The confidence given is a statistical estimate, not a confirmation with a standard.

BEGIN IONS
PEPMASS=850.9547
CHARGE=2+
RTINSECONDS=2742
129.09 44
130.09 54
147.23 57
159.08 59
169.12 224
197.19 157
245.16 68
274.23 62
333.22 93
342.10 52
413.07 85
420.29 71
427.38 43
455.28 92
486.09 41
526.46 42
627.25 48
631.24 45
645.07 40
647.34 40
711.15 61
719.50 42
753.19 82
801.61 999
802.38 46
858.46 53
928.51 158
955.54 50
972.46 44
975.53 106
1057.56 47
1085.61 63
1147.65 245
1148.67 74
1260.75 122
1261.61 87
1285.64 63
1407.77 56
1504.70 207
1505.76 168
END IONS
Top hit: VPPFIGDTNLNLSWK
Confidence in the match: high, 99%
PTMs: none; Formula: C80H121N19O22; Matched intensity: 71%; Bond coverage: 10 of 14; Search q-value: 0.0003; Neutral mass: 1699.895 Da
Marked peaks: 129.09 y(1)-H2O, 130.09 y(1)-NH3, 147.23 y(1), 159.08 Imm-W, 169.12 a(2), 197.19 b(2), 333.22 y(2), 420.29 y(3), 526.46 a(5), 647.34 y(5), 753.19 y(13)++, 801.61 y(14)++, 975.53 y(8), 1147.65 y(10), 1148.67 y(10) M+1, 1260.75 y(11), 1261.61 y(11) M+1, 1407.77 y(12), 1504.70 y(13), 1505.76 y(13) M+1

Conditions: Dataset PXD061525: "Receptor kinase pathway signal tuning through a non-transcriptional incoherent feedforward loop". Sample source (organism): Arabidopsis thaliana. Recorded for this sample: treatment: CLE45 peptide; material: seedlings; dose: 20 nM; time: 2 h treatment; extract: anti-GFP immunoprecipitate, MAKR5 gel band 60-100 kDa. Digestion was done with trypsin. Spectra from Orbitrap Fusion. Fragments were measured at unit resolution, so match them within 0.5 m/z.